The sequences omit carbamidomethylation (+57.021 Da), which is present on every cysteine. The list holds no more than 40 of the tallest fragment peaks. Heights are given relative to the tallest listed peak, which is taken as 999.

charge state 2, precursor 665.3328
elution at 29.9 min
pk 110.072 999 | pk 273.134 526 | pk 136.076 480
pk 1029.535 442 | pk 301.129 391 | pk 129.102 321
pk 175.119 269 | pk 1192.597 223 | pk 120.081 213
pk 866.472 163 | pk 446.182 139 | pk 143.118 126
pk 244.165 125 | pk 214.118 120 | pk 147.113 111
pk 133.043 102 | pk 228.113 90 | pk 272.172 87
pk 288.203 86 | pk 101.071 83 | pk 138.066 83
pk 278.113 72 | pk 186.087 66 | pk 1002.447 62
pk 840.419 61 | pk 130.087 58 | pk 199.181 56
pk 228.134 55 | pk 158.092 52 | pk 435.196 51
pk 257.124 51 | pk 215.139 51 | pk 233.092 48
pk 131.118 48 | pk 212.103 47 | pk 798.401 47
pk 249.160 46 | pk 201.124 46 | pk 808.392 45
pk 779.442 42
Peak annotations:
ion	m/z
H immonium	110.072
Y immonium	136.076
y1-NH3	158.092
y1	175.119
int(SI)	201.124
int(IT)	215.139
int(IN)	228.134
a2	273.134
int(NY)	278.113
b2	301.129
y3-NH3	435.196
b3-H2O	446.182
y6	779.442
y7	866.472
y8	1029.535
y9	1192.597
Best candidate: HYYSITINYR
Match confidence: 99%
Calculated mass: 1328.6513 Da | Matched intensity: 65% | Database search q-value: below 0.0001 | Taxon: Homo sapiens | Measured neutral mass: 1328.651 Da

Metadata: organism=Homo sapiens. Experimental condition: strain: UM-UC-3; material: cultured cells; genotype: empty vector control; health: urothelial carcinoma; medium: DMEM GlutaMAX with 10% fetal calf serum. enzyme=trypsin. Run on Q Exactive, fragmented with HCD.